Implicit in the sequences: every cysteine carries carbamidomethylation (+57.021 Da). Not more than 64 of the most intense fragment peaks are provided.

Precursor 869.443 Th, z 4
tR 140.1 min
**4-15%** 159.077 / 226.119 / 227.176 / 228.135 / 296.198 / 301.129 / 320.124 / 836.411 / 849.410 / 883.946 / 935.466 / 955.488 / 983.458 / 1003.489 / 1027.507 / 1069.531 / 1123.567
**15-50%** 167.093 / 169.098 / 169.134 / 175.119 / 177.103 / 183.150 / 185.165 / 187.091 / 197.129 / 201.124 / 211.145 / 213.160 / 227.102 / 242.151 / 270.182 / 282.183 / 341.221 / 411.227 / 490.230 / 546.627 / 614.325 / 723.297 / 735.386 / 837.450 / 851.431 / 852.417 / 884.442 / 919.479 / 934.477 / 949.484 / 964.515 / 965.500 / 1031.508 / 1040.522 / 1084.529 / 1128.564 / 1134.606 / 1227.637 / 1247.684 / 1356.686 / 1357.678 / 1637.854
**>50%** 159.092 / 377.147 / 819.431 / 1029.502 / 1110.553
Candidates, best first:
- VIGALAYGTGYGALNWTEPALEVVE(-h2o)VCRPCVK, very low, 35%
Precursor neutral mass: 3473.743 Da
Explained peaks:
159.08: internal GT
159.09: imm W
169.10: internal PA
185.17: a2
213.16: b2
227.10: internal EP
228.14: internal LN
242.15: internal IGA
270.18: b3
282.18: internal PAL
301.13: internal NW
341.22: b4
411.23: internal EPAL
546.63: y14³⁺
614.33: y10²⁺
735.39: y12²⁺
819.43: y14²⁺
883.95: y15²⁺
884.44: y15²⁺ 13C
934.48: y16²⁺
1027.51: y17²⁺
1029.50: y8
1084.53: y18²⁺
1110.55: y9-H2O
1123.57: b12
1128.56: y9
1227.64: y10
1356.69: y11
1357.68: y11 13C
1637.85: y14

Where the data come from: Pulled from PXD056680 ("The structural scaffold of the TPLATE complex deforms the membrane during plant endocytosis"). Species of origin: Arabidopsis thaliana. Digestion was done with trypsin.